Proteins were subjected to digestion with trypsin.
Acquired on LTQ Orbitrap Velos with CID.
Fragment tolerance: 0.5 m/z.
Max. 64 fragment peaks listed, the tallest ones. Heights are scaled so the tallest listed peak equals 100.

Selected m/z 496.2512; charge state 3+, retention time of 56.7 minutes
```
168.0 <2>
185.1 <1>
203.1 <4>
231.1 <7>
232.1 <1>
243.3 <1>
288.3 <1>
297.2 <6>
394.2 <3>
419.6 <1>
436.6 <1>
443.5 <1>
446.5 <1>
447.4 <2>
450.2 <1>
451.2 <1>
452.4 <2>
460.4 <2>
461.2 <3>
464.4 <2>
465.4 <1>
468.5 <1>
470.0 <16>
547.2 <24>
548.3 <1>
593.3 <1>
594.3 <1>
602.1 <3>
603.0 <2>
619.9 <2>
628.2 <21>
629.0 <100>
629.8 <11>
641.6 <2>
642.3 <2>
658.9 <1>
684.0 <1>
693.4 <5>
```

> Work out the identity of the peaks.
297.2 y4²⁺
547.2 y9²⁺
629.0 y10²⁺ +Y
693.4 y11²⁺ +E
231.1 b2 +TE
394.2 b3 +Y
203.1 a2

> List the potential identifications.
TEYLSNADER(+10.01)LR(+10.01), very strong, 99%

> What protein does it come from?
Cytoplasmic dynein 1 heavy chain 1 (DYNC1H1, Q14204), residues 3550 to 3561.

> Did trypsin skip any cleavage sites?
No missed sites.

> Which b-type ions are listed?
b2 and b3.

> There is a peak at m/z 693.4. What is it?
m/z 693.4 is assigned as y11²⁺, that is, the last 11 residues (EYLSNADERLR), charge 2+.